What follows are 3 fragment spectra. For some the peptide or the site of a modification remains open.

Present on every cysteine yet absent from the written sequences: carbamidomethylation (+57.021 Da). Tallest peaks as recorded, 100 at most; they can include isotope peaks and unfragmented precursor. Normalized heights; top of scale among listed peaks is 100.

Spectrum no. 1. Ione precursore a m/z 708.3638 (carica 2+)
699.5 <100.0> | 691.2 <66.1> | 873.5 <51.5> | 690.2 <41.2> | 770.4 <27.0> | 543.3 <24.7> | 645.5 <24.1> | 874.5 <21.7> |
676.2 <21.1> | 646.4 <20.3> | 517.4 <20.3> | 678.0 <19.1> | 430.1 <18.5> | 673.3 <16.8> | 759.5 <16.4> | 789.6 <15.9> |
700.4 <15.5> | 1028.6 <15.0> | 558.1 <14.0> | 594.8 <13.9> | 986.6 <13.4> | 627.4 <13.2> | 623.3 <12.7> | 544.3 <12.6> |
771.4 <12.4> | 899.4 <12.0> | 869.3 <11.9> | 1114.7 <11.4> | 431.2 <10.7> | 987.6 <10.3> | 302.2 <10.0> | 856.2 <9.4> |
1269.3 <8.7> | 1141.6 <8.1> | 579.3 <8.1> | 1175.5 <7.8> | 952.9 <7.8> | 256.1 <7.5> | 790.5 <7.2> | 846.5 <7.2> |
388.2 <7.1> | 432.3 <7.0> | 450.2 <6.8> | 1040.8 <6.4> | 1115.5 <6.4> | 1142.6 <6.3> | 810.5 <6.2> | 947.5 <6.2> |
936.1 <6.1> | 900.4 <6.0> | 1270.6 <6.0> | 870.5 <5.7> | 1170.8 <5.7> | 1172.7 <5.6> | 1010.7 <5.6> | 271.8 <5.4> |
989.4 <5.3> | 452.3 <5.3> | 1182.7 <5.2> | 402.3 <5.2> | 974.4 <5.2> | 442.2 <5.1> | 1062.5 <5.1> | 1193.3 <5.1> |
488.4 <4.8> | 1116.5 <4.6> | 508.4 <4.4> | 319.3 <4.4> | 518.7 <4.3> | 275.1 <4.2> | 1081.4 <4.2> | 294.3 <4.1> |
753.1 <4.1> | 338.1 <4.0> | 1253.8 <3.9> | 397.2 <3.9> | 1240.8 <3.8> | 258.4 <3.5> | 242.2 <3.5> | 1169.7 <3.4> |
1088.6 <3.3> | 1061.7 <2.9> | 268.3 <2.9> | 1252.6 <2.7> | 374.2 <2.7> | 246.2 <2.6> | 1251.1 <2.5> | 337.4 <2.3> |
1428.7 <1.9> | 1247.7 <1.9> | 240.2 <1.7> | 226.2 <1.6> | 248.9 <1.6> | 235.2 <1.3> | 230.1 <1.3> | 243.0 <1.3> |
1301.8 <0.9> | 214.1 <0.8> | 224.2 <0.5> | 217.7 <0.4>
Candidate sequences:
* [+42.0106]-AGMQLNLEELQK, 85%
Error: +0.3 ppm; Share of listed intensity explained: 44%; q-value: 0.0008
Marked peaks:
| m/z | ion |
|---|---|
| 275.1 | y2 |
| 388.2 | y3 |
| 517.4 | y4 |
| 646.4 | y5 |
| 759.5 | y6 |
| 873.5 | y7 |
| 986.6 | y8 |
| 1114.7 | y9 |
| 558.1 | y9++ |
| 302.2 | b3 |
| 430.1 | b4 |
| 543.3 | b5 |
| 770.4 | b7 |
| 899.4 | b8 |
| 1028.6 | b9 |
| 1141.6 | b10 |
| 1252.6 | b11-NH3 |
| 402.3 | a4 |
| 699.5 | prec-H2O++ |
| 771.4 | b7 M+1 |
| 874.5 | y7 M+1 |
| 900.4 | b8 M+1 |
| 987.6 | y8 M+1 |
| 1115.5 | y9 M+1 |
| 1142.6 | b10 M+1 |

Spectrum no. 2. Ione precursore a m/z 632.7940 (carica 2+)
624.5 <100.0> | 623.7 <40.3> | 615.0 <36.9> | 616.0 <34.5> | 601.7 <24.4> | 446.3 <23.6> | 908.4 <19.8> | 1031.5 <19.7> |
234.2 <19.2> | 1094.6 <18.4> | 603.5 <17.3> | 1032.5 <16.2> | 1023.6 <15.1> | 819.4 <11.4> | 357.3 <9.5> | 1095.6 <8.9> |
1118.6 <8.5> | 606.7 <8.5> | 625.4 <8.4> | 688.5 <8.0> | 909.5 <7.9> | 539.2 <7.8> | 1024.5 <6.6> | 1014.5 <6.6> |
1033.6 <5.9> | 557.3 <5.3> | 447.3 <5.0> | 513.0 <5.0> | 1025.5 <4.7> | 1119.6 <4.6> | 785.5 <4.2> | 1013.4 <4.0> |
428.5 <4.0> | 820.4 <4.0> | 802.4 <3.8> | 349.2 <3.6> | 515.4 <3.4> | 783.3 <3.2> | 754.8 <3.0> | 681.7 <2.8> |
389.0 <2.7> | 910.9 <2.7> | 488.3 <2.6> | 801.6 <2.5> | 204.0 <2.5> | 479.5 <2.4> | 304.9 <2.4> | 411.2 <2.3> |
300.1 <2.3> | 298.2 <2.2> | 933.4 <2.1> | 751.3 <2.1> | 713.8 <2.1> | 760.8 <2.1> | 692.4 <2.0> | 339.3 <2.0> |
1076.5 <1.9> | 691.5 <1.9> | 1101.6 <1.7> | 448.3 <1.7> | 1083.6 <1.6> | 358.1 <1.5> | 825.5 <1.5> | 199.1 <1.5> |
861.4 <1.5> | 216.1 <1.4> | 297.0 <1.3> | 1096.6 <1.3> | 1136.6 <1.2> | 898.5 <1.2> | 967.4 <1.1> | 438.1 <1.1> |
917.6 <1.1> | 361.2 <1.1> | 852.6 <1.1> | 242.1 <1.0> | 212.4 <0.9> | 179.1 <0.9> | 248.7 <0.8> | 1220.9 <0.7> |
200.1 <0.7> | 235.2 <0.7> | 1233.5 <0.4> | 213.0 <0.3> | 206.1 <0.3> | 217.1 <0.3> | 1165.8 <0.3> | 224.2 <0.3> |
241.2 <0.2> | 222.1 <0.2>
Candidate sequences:
* [+42.0106]-KADGYNQPDSK, 90%
Error: +0.2 ppm; Share of listed intensity explained: 44%; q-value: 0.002
Marked peaks:
| m/z | ion |
|---|---|
| 234.2 | y2 |
| 349.2 | y3 |
| 446.3 | y4 |
| 688.5 | y6 |
| 908.4 | y8 |
| 1023.6 | y9 |
| 1094.6 | y10 |
| 357.3 | b3 |
| 819.4 | b7 |
| 1031.5 | b9 |
| 1118.6 | b10 |
| 557.3 | y5-NH3 |
| 339.3 | b3-H2O |
| 802.4 | b7-NH3 |
| 1013.4 | b9-H2O |
| 1014.5 | b9-NH3 |
| 623.7 | prec-H2O++ |
| 358.1 | b3 M+1 |
| 447.3 | y4 M+1 |
| 820.4 | b7 M+1 |
| 909.5 | y8 M+1 |
| 1024.5 | y9 M+1 |
| 1032.5 | b9 M+1 |
| 1095.6 | y10 M+1 |
| 1119.6 | b10 M+1 |

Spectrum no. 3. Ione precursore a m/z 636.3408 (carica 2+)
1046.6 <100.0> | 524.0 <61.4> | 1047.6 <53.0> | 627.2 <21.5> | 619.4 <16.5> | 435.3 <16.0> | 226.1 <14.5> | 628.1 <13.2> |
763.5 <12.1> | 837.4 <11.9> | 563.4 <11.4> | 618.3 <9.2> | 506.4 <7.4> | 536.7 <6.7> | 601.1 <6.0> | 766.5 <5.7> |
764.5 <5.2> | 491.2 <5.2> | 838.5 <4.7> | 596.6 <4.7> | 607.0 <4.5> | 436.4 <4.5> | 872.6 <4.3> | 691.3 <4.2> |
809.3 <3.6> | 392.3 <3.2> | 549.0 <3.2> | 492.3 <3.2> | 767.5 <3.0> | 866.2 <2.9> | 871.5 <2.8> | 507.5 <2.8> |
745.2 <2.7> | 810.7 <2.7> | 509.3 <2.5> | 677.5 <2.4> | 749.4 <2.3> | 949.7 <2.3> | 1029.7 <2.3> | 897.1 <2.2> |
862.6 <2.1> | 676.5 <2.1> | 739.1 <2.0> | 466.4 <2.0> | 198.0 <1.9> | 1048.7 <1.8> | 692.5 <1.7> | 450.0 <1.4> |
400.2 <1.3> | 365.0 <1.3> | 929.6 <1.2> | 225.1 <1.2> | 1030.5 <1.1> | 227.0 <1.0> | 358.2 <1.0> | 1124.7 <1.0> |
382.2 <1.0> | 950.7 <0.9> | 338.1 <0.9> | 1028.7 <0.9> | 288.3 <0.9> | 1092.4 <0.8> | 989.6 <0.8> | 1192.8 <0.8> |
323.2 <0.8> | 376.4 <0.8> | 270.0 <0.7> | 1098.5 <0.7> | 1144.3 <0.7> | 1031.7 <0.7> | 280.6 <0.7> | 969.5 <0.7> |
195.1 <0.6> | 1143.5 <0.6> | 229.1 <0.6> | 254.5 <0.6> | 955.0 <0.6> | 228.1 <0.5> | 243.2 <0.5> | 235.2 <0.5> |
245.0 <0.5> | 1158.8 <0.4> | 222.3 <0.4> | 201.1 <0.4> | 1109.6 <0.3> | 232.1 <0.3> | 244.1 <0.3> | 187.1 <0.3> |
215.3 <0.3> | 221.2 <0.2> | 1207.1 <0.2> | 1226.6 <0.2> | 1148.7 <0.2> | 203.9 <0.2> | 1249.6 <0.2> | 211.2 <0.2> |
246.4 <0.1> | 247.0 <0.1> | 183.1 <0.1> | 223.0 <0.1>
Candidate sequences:
* [+26.0157]-AQPSVSLGAPYR, 65%
Marked peaks:
| m/z | ion |
|---|---|
| 435.3 | y3 |
| 506.4 | y4 |
| 563.4 | y5 |
| 676.5 | y6 |
| 763.5 | y7 |
| 862.6 | y8 |
| 949.7 | y9 |
| 1046.6 | y10 |
| 524.0 | y10++ |
| 226.1 | b2 |
| 509.3 | b5 |
| 596.6 | b6 |
| 766.5 | b8 |
| 837.4 | b9 |
| 1029.7 | y10-NH3 |
| 392.3 | b4-H2O |
| 491.2 | b5-H2O |
| 691.3 | b7-H2O |
| 749.4 | b8-NH3 |
| 627.2 | prec-H2O++ |
| 436.4 | y3 M+1 |
| 507.5 | y4 M+1 |
| 764.5 | y7 M+1 |
| 767.5 | b8 M+1 |
| 838.5 | b9 M+1 |
| 950.7 | y9 M+1 |
| 1047.6 | y10 M+1 |

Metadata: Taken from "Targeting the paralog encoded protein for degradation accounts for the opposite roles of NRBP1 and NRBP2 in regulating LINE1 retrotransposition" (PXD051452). Sample from Homo sapiens. CHAPS lysis, anti-NRBP1/2 or IgG immunoprecipitation on Protein G Dynabeads, 4–12% Bis-Tris gel, in-gel trypsin digestion; nanoLC C18 on LTQ Orbitrap XL (TOP5) or Orbitrap Elite (TOP25), data-dependent acquisition. The proteins underwent trypsin digestion. Fragment tolerance: 0.5 m/z.